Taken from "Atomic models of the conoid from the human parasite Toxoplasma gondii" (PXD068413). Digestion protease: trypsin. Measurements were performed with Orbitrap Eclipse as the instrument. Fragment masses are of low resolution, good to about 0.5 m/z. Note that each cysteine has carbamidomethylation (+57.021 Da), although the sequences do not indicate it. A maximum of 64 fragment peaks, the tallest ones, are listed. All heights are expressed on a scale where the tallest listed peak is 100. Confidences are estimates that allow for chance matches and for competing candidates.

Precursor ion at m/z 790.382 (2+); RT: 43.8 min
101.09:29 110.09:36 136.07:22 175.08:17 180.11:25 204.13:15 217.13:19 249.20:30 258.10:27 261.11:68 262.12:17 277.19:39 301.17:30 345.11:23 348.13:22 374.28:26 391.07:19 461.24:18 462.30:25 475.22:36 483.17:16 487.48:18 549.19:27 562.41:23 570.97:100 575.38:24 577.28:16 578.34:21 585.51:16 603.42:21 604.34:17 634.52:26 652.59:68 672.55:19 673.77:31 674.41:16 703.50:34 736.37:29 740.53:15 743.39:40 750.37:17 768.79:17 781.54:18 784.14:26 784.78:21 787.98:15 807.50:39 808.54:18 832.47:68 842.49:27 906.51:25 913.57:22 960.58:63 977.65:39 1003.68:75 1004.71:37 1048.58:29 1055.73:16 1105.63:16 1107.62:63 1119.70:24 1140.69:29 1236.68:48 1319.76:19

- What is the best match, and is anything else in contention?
  LM[+15.9949]EAAAAVASAAAGM[+15.9949]GR - firm, 99%

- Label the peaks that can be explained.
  [(175.08, "y1"), (261.11, "b2"), (461.24, "b4"), (575.38, "a6"), (578.34, "y6"), (585.51, "b6-18"), (603.42, "b6"), (674.41, "b7"), (736.37, "y8"), (781.54, "parent-18^2"), (807.50, "y9"), (808.54, "y9 M+1"), (906.51, "y10"), (913.57, "b10-18"), (977.65, "y11"), (1048.58, "y12"), (1119.70, "y13"), (1319.76, "y15")]